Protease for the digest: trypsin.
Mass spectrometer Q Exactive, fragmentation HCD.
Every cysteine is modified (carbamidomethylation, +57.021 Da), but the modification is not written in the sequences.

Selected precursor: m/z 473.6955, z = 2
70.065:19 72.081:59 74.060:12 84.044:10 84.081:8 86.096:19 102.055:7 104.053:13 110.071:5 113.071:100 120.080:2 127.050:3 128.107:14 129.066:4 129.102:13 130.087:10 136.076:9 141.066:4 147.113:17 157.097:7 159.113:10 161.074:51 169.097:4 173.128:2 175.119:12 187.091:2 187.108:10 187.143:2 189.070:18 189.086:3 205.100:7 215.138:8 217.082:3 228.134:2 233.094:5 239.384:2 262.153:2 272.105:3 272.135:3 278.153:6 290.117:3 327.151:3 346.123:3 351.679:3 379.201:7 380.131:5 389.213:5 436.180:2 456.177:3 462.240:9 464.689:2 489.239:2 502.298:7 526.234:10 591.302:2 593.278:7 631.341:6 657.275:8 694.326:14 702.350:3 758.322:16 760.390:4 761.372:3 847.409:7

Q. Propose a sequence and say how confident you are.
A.
- GMTMM[+15.9949]TMK [secure, 98%]

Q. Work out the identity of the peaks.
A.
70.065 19 n/a
72.081 59 n/a
74.060 12 imm(T)
84.044 10 n/a
84.081 8 imm(K-NH3)
86.096 19 n/a
102.055 7 n/a
104.053 13 imm(M)
110.071 5 n/a
113.071 100 n/a
120.080 2 n/a
127.050 3 n/a
128.107 14 n/a
129.066 4 n/a
129.102 13 y1-H2O
130.087 10 y1-NH3
136.076 9 n/a
141.066 4 n/a
147.113 17 y1
157.097 7 n/a
159.113 10 n/a
161.074 51 a2
169.097 4 n/a
173.128 2 n/a
175.119 12 n/a
187.091 2 n/a
187.108 10 n/a
187.143 2 n/a
189.070 18 b2
189.086 3 n/a
205.100 7 n/a
215.138 8 n/a
217.082 3 n/a
228.134 2 n/a
233.094 5 n/a
239.384 2 n/a
262.153 2 n/a
272.105 3 b3-H2O
272.135 3 n/a
278.153 6 y2
290.117 3 b3
327.151 3 n/a
346.123 3 n/a
351.679 3 n/a
379.201 7 y3
380.131 5 internal TMM[+15.9949]
389.213 5 n/a
436.180 2 y7-H2O(2+)
456.177 3 n/a
462.240 9 y4-CH4SO
464.689 2 parent-H2O(2+)
489.239 2 n/a
502.298 7 n/a
526.234 10 y4
591.302 2 n/a
593.278 7 y5-CH4SO
631.341 6 n/a
657.275 8 y5
694.326 14 y6-CH4SO
702.350 3 n/a
758.322 16 y6
760.390 4 n/a
761.372 3 n/a
847.409 7 n/a
Another precursor seems to contribute: VSEELVDR (2+, m/z 473.75): 175.119 is y1 | 187.108 is b2 | 389.213 is y3 | 502.298 is y4 | 631.341 is y5 | 847.409 is y7